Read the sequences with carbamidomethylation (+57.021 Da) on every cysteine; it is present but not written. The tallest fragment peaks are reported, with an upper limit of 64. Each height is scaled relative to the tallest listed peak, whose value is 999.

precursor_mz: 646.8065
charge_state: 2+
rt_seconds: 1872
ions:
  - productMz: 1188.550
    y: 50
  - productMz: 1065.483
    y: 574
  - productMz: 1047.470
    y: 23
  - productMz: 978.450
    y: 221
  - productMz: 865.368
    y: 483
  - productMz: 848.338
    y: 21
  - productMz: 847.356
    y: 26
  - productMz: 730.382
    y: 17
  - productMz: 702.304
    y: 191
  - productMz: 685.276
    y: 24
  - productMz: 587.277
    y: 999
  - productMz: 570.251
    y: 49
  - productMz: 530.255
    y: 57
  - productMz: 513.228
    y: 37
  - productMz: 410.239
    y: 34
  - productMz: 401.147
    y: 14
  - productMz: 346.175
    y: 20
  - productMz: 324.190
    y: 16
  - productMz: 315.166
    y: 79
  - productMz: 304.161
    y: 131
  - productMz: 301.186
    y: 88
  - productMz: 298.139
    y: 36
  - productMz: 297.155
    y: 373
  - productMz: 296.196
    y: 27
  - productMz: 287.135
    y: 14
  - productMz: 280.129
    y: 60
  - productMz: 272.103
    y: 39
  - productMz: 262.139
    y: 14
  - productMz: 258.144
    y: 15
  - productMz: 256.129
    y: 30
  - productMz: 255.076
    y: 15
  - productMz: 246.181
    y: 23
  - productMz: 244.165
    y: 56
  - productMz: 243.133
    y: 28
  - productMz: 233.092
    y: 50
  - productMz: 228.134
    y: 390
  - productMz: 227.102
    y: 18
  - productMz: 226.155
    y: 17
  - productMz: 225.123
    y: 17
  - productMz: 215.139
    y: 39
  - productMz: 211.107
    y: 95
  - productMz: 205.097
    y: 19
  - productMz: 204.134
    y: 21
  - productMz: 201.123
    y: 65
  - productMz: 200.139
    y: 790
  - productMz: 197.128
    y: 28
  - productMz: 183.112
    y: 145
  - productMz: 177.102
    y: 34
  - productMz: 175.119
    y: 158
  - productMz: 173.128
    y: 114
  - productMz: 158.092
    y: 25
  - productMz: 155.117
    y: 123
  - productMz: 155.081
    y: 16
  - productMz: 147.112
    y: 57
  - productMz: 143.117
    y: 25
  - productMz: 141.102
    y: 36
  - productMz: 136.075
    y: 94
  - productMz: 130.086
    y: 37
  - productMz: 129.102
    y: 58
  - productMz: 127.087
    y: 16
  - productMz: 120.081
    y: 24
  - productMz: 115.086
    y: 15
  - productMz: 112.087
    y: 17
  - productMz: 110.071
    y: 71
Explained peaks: 175.119: y1, 304.161: y2, 530.255: y4, 587.277: y5, 702.304: y6, 865.368: y7, 978.450: y8, 1065.483: y9, 228.134: b2, 315.166: b3, 158.092: y1-NH3, 287.135: y2-NH3, 513.228: y4-NH3, 570.251: y5-NH3, 685.276: y6-NH3, 847.356: y7-H2O, 848.338: y7-NH3, 1047.470: y9-H2O, 211.107: b2-NH3, 297.155: b3-H2O, 298.139: b3-NH3, 410.239: b4-H2O, 200.139: a2, 127.087: GP-CO internal, 155.081: GP internal, 173.128: LS-CO internal, 183.112: LS-H2O internal, 201.123: LS internal, 227.102: PE internal, 112.087: immonium R-NH3, 136.075: immonium Y
Likeliest peptide: NLSIYDGPEQ(+0.98)R
Match confidence: 99%
Close rivals: none
Modifications: deamidation on Q10
Chemical formula: C55H85N15O21
Precursor error: -4.6 ppm
Bond coverage: 8 of 10
Organism: Homo sapiens
Observed mass: 1291.598 Da
Stretches of unproven order: N1-L2, P8-E9

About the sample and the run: Organism: Homo sapiens. Sample conditions: clinical group: histologically normal; time: adult; material: liver; extract: basic reversed-phase peptide fractionation; method: basic reversed-phase fractionation, LTQ Orbitrap Velos; fraction: 13. The peptides come from proteins digested with trypsin. The experiment used HCD for fragmentation.